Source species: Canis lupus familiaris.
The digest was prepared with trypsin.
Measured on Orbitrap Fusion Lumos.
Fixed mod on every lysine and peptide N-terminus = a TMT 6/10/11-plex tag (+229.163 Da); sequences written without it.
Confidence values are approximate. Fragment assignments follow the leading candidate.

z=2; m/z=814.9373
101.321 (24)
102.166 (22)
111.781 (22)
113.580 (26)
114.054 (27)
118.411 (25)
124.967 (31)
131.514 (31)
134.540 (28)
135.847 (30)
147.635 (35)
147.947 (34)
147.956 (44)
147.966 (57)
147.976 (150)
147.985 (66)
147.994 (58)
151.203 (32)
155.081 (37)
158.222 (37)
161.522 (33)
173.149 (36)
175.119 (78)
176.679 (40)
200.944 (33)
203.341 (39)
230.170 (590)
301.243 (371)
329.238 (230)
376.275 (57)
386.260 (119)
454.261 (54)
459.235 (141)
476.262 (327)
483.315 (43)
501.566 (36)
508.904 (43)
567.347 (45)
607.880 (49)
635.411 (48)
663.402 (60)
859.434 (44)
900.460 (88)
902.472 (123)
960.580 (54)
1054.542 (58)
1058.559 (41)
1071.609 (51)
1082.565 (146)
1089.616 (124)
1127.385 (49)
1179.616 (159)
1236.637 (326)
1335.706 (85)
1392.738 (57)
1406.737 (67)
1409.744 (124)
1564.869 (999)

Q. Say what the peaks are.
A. y1 at 175.119, y4 at 476.262, y8 at 902.472, b1 at 329.238, b2 at 386.260, b3 at 483.315, y4-NH3 at 459.235, y10-CH4SO at 1082.565, y11-CH4SO at 1179.616, y12-CH4SO at 1236.637, b5-CH4SO at 663.402, b9-CH4SO at 1089.616, a1 at 301.243, tag ion at 230.170

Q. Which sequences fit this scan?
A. VGPPM[Oxidation]PLSEPGFR
Conf.: secure, 99%
Next best: -

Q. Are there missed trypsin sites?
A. There are none.

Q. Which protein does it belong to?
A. Epidermal growth factor receptor kinase substrate 8-like protein 2 (EPS8L2, A0A8C0RDD2), residues 312 to 324; number of other genes with the same peptide: 1.

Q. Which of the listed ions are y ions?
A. y1, y4 and y8.